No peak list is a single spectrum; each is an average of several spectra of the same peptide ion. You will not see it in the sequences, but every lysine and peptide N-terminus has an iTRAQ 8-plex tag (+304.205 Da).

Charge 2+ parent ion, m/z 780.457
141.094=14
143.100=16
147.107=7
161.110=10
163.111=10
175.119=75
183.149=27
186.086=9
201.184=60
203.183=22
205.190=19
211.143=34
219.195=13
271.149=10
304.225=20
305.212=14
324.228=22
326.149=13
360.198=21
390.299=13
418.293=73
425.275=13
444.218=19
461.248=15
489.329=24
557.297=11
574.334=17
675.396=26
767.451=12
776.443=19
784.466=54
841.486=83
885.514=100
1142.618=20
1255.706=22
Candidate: LAADTPLLTGQR - 99%
PTMs: only the fixed ones
Elemental formula: C61[13C]7H118N19[15N]O21
Protein: V-type proton ATPase catalytic subunit A (VHA-A, O23654)
Species: Arabidopsis thaliana
Labelled peaks:
175.119	y1
183.149	internal-PL-CO
186.086	internal-GQ
211.143	internal-PL
305.212	cleaved tag
324.228	internal-PLL
360.198	y3
390.299	a1
418.293	b1
425.275	internal-TPLL
444.218	y4-NH3
461.248	y4
489.329	b2
574.334	y5
675.396	b4
776.443	b5
784.466	y7
885.514	y8
1142.618	y11

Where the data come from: The sample comes from Arabidopsis thaliana. Fragmentation mode: HCD.